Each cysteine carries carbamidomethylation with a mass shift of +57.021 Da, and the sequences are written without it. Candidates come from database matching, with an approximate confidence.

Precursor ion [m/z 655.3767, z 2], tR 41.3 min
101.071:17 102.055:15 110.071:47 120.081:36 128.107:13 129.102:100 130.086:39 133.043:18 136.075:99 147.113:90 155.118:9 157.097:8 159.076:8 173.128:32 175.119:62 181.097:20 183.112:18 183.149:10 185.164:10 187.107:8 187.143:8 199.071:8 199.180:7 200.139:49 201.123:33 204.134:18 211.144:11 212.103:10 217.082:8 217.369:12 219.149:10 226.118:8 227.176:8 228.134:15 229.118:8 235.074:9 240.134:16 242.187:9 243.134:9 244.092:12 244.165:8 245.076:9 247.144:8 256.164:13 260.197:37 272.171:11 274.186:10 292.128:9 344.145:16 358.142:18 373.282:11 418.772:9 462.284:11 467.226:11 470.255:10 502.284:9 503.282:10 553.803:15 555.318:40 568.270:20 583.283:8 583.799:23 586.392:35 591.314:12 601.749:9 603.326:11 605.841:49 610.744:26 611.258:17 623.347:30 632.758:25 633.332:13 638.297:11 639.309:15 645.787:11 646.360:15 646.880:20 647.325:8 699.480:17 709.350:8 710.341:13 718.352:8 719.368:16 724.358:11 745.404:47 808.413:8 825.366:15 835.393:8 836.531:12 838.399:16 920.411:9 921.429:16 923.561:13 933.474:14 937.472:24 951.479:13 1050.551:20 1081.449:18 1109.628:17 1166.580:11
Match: VTGESHIGGVLLK
Certainty: 99%
Modified residues: none
Elemental formula: C58H100N16O18
Calculated mass: 1308.7402 Da
Precursor mass error: -1.0 ppm
Explained intensity: 41%
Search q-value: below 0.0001
Protein match: Fermitin family homolog 3 (Fermt3, Q8K1B8)
Measured neutral mass: 1308.739 Da
Residues the ladder does not order: G3-E4
Ions assigned:
147.11,y1 +K
260.20,y2 +L
373.28,y3 +L
586.39,y6 +GGV
699.48,y7 +I
836.53,y8 +H
418.77,y8^2+
923.56,y9 +S
462.28,y9^2+
1109.63,y11 +GE
555.32,y11^2+
605.84,y12^2+ +T
201.12,b2 +VT
724.36,b7
838.40,b9 +GG
937.47,b10 +V
1050.55,b11 +L
129.10,y1-18
130.09,y1-17
242.19,y2-18
183.11,b2-18
240.13,b3-18
173.13,a2
646.36,precursor-18^2+
228.13,internal IGG
467.23,internal ESHI
102.06,Imm-E
110.07,Imm-H

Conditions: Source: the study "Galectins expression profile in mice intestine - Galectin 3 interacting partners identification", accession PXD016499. Species: Mus musculus. Recorded for this sample: strain: C57BL/6; material: jejunum enterocytes. The digestion used trypsin. The fragmentation method was HCD.